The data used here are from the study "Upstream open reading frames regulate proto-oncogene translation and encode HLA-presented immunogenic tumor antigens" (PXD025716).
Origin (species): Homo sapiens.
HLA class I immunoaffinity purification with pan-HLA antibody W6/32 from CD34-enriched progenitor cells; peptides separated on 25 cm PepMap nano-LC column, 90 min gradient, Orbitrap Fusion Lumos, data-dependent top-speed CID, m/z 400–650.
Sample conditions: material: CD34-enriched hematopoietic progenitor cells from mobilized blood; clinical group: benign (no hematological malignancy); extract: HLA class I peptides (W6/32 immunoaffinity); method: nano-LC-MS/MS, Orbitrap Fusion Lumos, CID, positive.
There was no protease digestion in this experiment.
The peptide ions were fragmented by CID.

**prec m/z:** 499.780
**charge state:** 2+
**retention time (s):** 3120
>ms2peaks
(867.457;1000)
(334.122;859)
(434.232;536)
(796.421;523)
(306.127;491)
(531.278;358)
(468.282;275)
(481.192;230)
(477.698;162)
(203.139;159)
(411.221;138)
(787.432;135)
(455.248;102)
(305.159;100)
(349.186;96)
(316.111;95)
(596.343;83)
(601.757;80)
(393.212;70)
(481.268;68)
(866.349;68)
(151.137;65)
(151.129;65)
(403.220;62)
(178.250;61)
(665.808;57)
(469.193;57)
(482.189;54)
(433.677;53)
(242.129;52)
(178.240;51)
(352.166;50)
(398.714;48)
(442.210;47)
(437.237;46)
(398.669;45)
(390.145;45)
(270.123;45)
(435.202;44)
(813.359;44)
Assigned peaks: y2 at 203.139; y4 at 403.220; y5 at 531.278; b5 at 468.282; b6 at 596.343; b8 at 796.421; b9 at 867.457
Candidate: TPIGVQAEAL
Certainty: fairly confident, 90%
Bond coverage: 4 of 9 | Protein match: Gem-associated protein 7 (GEMIN7, Q9H840) | Residues: 109-118 | Organism: Homo sapiens | Neutral mass: 997.545 Da | Stretches of unproven order: T1-V5, A7-E8